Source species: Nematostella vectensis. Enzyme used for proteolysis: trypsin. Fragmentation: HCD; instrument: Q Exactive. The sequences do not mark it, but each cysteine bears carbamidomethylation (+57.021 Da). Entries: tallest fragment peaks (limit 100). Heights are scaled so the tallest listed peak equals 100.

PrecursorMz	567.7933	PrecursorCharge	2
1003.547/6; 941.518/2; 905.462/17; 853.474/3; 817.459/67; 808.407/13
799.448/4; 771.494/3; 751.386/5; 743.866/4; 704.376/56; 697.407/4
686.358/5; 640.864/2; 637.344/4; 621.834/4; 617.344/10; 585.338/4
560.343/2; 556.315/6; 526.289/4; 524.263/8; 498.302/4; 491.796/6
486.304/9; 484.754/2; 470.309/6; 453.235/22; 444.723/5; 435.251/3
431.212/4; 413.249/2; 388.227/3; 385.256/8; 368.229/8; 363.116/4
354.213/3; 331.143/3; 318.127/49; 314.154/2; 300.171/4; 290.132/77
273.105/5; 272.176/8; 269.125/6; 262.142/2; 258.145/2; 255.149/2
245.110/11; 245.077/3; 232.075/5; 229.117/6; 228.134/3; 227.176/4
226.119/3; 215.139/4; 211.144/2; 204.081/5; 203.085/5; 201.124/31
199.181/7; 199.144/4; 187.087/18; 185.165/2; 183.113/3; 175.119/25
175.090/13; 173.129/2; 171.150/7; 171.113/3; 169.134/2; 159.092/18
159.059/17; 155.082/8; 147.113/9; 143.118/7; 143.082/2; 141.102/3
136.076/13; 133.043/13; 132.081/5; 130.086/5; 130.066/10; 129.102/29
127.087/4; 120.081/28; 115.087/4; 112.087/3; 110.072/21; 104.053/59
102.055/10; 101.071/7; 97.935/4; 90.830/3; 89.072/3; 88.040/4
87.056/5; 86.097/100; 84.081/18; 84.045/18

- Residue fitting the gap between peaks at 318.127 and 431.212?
  The distance between the peaks is 113.085, which fits the residue mass of leucine or isoleucine (L/I), 113.084.

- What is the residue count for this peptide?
  Residues: 9.

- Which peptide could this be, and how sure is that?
  #1 MWLSMTPLR [confident, 99%]

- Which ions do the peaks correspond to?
  86.097 immonium L/I, 290.132 a2, 817.459 y7, 104.053 immonium M, 704.376 y6, 318.127 b2, 201.124 LS internal, 175.119 y1, 159.092 immonium W, 617.344 y5, 486.304 y4, 368.229 y3-NH3, 385.256 y3, 1003.547 y8, 799.448 y7-H2O, 300.171 y5-H2O^2, 431.212 b3, 112.087 immonium R-NH3, 183.113 LS-H2O internal, 211.144 PL internal, 173.129 LS-CO internal